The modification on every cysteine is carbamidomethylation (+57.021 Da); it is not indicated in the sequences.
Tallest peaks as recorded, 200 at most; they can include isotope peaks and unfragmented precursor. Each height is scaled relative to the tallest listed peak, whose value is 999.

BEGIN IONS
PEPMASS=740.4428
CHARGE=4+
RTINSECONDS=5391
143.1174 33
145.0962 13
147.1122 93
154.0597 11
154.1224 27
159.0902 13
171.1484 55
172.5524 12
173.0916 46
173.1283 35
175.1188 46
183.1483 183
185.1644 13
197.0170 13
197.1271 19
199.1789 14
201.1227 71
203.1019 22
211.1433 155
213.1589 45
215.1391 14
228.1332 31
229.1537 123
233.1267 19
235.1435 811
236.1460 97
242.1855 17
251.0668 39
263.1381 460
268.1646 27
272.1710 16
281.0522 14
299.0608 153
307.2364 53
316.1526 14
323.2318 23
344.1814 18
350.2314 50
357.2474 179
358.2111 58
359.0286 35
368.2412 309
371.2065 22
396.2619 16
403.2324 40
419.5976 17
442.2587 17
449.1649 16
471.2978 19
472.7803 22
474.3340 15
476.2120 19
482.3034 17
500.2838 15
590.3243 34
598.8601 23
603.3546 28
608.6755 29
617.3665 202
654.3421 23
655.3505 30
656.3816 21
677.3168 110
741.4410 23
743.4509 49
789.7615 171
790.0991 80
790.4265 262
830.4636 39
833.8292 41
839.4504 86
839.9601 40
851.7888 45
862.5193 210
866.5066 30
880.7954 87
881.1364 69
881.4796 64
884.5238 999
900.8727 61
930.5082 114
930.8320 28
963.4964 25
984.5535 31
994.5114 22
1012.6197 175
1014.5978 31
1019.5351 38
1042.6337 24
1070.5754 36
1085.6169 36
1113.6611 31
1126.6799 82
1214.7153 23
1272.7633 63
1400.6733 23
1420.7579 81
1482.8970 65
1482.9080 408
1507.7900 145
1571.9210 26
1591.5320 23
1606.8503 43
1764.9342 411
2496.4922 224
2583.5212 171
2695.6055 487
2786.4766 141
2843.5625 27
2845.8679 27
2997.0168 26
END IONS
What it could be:
- YVLSPYK[Methyl]LNLVATPLFLKPGIPYPIK (35%)
Fragment ions:
  145.0962 int. AT-CO
  147.1122 y1
  173.0916 int. AT
  173.1283 int. LS-CO
  183.1483 int. PL-CO
  185.1644 int. VL-CO
  201.1227 int. LS
  211.1433 int. PL
  213.1589 int. VL
  228.1332 int. LN
  235.1435 a2
  236.1460 a2 M+1
  242.1855 y2-H2O
  263.1381 b2
  268.1646 int. PGI
  357.2474 y3
  358.2111 b3-H2O
  396.2619 int. LKPG
  403.2324 int. PYK[Methyl]
  471.2978 int. PLFL
  603.3546 b10^2
  617.3665 y5
  884.5238 y8
  1012.6197 y9
  1272.7633 y11
  1482.9080 y13
  2496.4922 y22
  2583.5212 y23

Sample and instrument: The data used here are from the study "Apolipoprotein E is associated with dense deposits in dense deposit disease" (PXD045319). The biological source of the sample is Homo sapiens. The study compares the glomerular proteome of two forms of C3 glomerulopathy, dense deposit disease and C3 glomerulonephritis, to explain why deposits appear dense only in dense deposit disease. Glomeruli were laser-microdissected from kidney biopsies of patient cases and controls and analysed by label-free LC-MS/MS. Conditions of this sample: material: laser-microdissected glomeruli (FFPE kidney biopsy); clinical group: dense deposit disease. The enzyme used for digestion was trypsin.